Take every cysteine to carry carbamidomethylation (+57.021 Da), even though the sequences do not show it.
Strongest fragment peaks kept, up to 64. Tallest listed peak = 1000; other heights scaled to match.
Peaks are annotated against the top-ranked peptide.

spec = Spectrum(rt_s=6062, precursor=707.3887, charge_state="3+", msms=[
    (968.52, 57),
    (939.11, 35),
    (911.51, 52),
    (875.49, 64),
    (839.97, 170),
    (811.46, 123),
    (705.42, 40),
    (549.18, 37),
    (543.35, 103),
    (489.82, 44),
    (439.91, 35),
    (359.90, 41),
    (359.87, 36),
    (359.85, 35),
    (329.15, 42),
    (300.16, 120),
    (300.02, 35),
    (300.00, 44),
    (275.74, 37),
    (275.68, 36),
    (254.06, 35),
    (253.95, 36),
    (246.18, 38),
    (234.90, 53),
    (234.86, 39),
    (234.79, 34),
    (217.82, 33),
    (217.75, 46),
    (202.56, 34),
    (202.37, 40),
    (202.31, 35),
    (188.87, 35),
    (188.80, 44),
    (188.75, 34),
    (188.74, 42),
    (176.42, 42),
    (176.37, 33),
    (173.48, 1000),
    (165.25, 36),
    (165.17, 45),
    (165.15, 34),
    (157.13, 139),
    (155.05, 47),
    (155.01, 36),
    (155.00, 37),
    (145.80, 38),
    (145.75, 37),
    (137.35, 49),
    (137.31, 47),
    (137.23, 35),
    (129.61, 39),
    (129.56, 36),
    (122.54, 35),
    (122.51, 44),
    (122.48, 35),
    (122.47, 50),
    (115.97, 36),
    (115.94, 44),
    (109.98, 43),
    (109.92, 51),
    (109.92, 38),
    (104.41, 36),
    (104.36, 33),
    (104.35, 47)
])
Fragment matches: 157.13 (a(2)); 246.18 (y(2)); 300.16 (b(3)); 543.35 (y(5)); 705.42 (y(13)(2+)); 811.46 (y(15)(2+)); 839.97 (y(16)(2+)); 875.49 (y(17)(2+)); 968.52 (y(19)(2+))
Peptide: ALDAAGPDASRPLWGVPVTVK 0.90
Share of listed intensity explained: 21%
Bonds covered: 8 of 20
Measured neutral mass: 2119.144 Da
Stretches of unproven order: A1-L2, P7-D8, A9-V16, P17-T19, V20-K21

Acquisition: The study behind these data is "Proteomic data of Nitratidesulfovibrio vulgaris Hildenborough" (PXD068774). Sample: Nitratidesulfovibrio vulgaris str. Hildenborough. Conditions of this sample: strain: Hildenborough DSM 644; material: whole cell pellet; treatment: no sulfamethoxazole; dose: 0 µM; medium: hydrogen, acetate, sulfate; time: day 31, late stationary phase; extract: tryptic digest of crude extract. The digest was prepared with trypsin. Spectra from Orbitrap Fusion, fragmentation method HCD.